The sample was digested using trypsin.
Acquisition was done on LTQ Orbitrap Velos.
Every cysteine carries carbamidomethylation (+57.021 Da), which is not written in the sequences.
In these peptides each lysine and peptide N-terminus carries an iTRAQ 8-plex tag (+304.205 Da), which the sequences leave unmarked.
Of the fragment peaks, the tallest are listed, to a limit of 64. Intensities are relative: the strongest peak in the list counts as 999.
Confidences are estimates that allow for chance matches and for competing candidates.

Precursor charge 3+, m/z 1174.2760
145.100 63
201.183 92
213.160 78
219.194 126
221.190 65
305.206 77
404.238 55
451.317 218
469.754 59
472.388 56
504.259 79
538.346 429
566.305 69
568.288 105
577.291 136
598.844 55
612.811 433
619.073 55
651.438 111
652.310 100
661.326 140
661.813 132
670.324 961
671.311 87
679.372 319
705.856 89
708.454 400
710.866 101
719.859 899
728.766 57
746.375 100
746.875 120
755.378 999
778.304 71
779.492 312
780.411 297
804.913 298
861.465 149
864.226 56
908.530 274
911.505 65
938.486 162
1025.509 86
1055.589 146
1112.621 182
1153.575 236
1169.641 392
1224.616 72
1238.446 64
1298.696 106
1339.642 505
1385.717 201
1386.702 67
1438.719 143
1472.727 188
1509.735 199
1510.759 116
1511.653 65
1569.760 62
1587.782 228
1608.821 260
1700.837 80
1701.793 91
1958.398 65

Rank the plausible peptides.
  NM[Oxidation]ITGTSQADVAVLVIDSSQ[Deamidated]GGFEAGISK, probability 0.98

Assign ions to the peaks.
- 451.317: y1 +K
- 538.346: y2 +S
- 651.438: y3 +I
- 708.454: y4 +G
- 779.492: y5 +A
- 908.530: y6 +E
- 1055.589: y7 +F
- 1112.621: y8 +G
- 1169.641: y9 +G
- 1298.696: y10 +Q[Deamidated]
- 1385.717: y11 +S
- 1472.727: y12 +S
- 1587.782: y13 +D
- 1700.837: y14 +I
- 679.372: b3 +NM[Oxidation]I
- 780.411: b4 +T
- 938.486: b6 +GT
- 1025.509: b7 +S
- 1153.575: b8 +Q
- 1224.616: b9 +A
- 1339.642: b10 +D
- 1438.719: b11 +V
- 1509.735: b12 +A
- 1608.821: b13 +V
- 1569.760: y13-H2O
- 213.160: internal VL

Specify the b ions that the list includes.
b3, b4, b6, b7, b8, b9, b10, b11, b12 and b13.

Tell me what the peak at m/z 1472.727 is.
At m/z 1472.727: y12, corresponding to the last 12 residues (SSQGGFEAGISK), charge 1+.